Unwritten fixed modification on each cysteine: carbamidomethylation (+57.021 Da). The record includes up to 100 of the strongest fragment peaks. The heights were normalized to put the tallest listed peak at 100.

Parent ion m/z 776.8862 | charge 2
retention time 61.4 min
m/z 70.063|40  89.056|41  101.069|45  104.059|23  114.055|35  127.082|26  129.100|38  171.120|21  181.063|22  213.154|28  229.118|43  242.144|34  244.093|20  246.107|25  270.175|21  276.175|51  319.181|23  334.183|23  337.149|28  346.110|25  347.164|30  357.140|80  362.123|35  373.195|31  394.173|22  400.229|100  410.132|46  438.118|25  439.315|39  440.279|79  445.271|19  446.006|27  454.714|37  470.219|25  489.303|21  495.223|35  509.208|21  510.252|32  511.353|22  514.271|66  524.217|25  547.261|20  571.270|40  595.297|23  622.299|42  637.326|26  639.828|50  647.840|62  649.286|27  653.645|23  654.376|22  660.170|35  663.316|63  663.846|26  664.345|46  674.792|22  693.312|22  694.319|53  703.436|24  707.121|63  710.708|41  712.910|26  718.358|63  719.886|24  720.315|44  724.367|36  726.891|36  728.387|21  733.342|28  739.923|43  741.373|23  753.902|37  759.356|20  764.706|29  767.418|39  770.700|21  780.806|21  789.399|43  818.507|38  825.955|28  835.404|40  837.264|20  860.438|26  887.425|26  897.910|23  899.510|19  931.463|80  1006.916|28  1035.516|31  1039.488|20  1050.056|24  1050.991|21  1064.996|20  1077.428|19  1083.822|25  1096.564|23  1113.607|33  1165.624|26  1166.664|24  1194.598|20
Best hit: LDMYVAAAGFNPQR
Confidence: 99%
Modified residues: none; Chemical formula: C69H105N19O20S; Monoisotopic mass: 1551.7504 Da; Error: +4.8 ppm; Matched intensity: 17%; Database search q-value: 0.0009; Measured neutral mass: 1551.758 Da; Stretches of unproven order: L1-D2, M3-V5, G9-F10, P12-R14
Explained peaks: imm. P 70.063; b(2)+ 229.118; y(3)+ 400.229; y(4)+ 514.271; b(5)+ 622.299; y(6)+ 718.358; y(7)+ 789.399; b(8)+ 835.404; y(8)+ 860.438; y(9)+ 931.463; b(10)+ 1039.488

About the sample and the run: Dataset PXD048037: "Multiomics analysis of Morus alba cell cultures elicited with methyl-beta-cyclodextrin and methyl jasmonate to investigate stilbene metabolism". organism=Morus alba. Sample conditions: material: suspension culture cells; extract: total protein, phenol extraction, tryptic digest. Proteolytic enzyme: trypsin. The measurements used 6550 iFunnel Q-TOF LC/MS as the mass spectrometer and CID for fragmentation.